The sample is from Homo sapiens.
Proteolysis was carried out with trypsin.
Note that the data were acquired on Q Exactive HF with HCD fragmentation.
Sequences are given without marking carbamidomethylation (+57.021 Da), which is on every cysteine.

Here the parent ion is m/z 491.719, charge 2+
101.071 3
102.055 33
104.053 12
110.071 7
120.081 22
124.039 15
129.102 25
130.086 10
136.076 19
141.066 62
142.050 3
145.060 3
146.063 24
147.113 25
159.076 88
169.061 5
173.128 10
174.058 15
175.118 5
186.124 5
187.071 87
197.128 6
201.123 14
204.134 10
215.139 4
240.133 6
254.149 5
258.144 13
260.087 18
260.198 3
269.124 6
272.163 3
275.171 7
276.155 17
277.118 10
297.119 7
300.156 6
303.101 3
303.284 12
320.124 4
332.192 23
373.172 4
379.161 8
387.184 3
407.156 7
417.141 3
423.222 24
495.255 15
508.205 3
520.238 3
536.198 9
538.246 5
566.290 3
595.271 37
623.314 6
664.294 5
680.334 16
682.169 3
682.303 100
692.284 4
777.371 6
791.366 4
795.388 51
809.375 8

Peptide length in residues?
The peptide is 10 residues long.

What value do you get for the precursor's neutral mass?
With 1.00728 as the proton mass, (m/z − 1.00728) × 2 = 981.423 Da.

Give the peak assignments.
y1 147.11; y2 204.13; y3 275.17; y4 332.19; y5 495.26; y6 566.29; y7 623.31; y8 680.33; y9 809.38; b1 174.06; b2 303.10; b4 417.14; y1-H2O 129.10; y1-NH3 130.09; y2-H2O 186.12; y3-NH3 258.14; y9-H2O 791.37; a1 146.06; imm(E) 102.06; imm(M) 104.05; imm(Y) 136.08

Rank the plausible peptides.
- (+42.01)-MEGGAYGAGK: almost certain, 99%
Another precursor seems to contribute: GELSGDFEK (2+), giving b2 187.07; y2 276.16; b3 300.16; b4 387.18; y3 423.22; y4 538.25; y5 595.27; y6 682.30; y7 795.39